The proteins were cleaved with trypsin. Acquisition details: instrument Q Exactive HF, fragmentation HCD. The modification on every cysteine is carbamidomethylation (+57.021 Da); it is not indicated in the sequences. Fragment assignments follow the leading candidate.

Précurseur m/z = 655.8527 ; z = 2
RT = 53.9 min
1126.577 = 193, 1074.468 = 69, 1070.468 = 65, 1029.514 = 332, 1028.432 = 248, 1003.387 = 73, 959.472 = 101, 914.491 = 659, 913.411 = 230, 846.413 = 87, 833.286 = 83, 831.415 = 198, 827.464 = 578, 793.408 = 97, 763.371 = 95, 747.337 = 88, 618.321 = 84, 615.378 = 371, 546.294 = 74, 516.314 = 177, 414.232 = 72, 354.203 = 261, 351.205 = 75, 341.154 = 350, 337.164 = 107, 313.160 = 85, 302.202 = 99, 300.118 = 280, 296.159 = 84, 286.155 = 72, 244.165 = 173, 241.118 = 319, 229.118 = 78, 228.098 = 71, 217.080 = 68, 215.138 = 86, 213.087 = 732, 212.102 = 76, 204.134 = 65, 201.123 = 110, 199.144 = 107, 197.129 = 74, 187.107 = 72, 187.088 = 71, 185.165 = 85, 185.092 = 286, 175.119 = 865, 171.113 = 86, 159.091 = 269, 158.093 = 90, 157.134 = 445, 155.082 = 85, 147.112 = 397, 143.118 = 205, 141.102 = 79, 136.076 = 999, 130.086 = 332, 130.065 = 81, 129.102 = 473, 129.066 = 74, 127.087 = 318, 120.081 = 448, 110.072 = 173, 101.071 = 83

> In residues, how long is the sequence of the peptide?
Length: 12 residues.

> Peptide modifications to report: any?
No.

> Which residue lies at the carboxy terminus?
That is arginine (R).

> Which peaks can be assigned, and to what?
175.119  y1 +R
516.314  y4 +LVE
615.378  y5 +V
827.464  y7 +PD
414.232  y7 2+
914.491  y8 +S
1029.514  y9 +D
1126.577  y10 +P
158.093  y1-NH3
286.155  y2-H2O
157.134  a2
300.118  internal PDS

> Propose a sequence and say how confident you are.
AIPDSPDVLVER
Assignment confidence: 99%